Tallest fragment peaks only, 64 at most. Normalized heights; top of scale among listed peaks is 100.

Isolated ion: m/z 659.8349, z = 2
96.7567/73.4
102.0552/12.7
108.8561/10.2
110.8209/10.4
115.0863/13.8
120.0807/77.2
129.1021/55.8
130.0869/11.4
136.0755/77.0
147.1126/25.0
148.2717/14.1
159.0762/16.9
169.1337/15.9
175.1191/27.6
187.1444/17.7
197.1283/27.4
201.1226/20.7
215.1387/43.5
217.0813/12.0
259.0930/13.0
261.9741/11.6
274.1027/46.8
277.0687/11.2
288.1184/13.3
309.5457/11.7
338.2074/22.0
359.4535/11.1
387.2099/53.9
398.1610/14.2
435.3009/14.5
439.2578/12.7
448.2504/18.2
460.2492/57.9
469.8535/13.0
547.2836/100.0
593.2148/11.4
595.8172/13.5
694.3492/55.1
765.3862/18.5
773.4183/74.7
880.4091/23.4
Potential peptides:
- [Gln->pyro-Glu]-QLLTDAFSPSTR [0.99]
Modified residues: cyclisation to pyroglutamate on the N-terminus; Calculated monoisotopic mass: 1317.6565 Da; Explained intensity: 37%; Bonds covered: 7 of 11; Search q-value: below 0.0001; Source protein: Vinculin (TRIADDRAFT_58513, B3S2X0); Residues: 281-292; Observed mass: 1317.655 Da; Stretches of unproven order: Q1-L3, P9-T11
Assignments:
* 120.0807 = imm. F
* 175.1191 = y1
* 197.1283 = a2
* 288.1184 = internal TDA
* 338.2074 = b3
* 439.2578 = b4
* 460.2492 = y4
* 547.2836 = y5
* 694.3492 = y6
* 765.3862 = y7
* 880.4091 = y8

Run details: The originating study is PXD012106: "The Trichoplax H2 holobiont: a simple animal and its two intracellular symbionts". Sample organism: Trichoplax sp. H2. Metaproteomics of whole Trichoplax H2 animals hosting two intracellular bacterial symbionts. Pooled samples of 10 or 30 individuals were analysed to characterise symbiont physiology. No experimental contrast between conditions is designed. Conditions of this sample: material: whole animals. Peptides were generated by digestion with trypsin. Acquisition: HCD on Q Exactive.